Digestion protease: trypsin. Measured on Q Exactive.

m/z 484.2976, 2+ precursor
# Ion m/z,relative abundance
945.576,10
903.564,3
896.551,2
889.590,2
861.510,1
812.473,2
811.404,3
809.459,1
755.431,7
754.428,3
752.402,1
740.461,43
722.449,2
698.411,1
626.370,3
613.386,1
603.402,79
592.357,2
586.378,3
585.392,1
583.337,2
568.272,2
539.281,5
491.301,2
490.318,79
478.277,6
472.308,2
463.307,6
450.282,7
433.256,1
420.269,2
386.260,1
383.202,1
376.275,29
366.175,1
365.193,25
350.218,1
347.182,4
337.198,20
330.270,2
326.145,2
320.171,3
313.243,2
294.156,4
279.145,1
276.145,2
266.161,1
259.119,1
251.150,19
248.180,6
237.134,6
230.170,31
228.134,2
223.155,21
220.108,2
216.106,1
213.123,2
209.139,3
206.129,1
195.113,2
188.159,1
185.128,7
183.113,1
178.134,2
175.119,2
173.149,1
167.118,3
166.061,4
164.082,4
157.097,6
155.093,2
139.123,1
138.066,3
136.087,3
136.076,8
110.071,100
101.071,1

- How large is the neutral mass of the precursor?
  966.581 Da = 2 × (m/z − 1.00728).

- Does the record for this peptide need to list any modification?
  Yes, it bears a TMT 6/10/11-plex tag on K7.

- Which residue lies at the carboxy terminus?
  K = lysine.

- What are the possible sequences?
  AGVHLNK(tmt) (very high, 99%)

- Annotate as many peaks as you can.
  101.07 [a2] | 110.07 [H immonium] | 157.10 [int(GV)] | 209.14 [int(VH-28)] | 223.16 [int(HL-28)] | 228.13 [b3] | 230.17 [tag ion] | 237.13 [int(VH)] | 251.15 [int(HL)] | 294.16 [int(GVH)] | 337.20 [a4] | 347.18 [b4-18] | 350.22 [int(VHL)] | 365.19 [b4] | 376.28 [y1] | 420.27 [y5(2+)] | 450.28 [a5] | 472.31 [y2-18] | 478.28 [b5] | 490.32 [y2] | 585.39 [y3-18] | 586.38 [y3-17] | 603.40 [y3] | 722.45 [y4-18] | 740.46 [y4] | 896.55 [y6]

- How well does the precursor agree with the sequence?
  By calculation the m/z is 484.2980, which means an error of -0.7 ppm.

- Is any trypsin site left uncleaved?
  No, none.

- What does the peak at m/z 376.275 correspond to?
  Peak at m/z 376.275, assigned y1: the last residue (K), charge 1+.

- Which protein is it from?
  Universal stress protein (DQU50_05110, A0AAX2YZX1), residues 49 to 55 (other genes whose proteins hold it: 5).